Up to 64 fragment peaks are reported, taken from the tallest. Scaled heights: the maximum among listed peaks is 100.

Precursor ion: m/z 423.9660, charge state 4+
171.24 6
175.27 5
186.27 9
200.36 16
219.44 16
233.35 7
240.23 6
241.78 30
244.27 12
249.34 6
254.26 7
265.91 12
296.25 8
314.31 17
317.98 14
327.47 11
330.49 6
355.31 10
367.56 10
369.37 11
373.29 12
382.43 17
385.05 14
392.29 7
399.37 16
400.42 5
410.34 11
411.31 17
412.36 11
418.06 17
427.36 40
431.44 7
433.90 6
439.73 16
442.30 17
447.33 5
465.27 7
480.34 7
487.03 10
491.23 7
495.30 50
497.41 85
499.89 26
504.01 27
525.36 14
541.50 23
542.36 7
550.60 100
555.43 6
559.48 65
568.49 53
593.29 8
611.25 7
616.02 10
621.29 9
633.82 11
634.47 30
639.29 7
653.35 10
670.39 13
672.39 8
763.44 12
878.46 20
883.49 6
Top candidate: GKQIMEQDEHPRPK, 99%
PTMs: none; Matched intensity: 46%; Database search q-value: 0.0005; Protein: 3-ketoacyl-CoA thiolase, mitochondrial (ACAA2, A0A6J0VCB2); Protein's organism: Pogona vitticeps; Order taken from the database: G1-K2, P11-R12, P13-K14
Assigned peaks: 186.27 b2, 244.27 y2, 249.34 y4^2+, 296.25 b3-H2O, 314.31 b3, 317.98 y5^2+, 382.43 y6^2+ or y3-H2O, 399.37 a4 or b7-H2O^2+, 410.34 b4-NH3, 427.36 b4, 439.73 y7^2+, 480.34 y4-NH3, 497.41 y4, 504.01 y8^2+, 559.48 y9-H2O^2+, 568.49 y9^2+, 633.82 y10^2+, 634.47 y5, 670.39 b6-NH3, 763.44 y6, 878.46 y7

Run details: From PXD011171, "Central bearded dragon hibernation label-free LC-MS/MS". The sample was sourced from Pogona vitticeps. The proteins were cleaved with trypsin. Instrument used: Orbitrap Fusion Lumos. Low-resolution MS/MS; allow 0.5 m/z on fragment masses.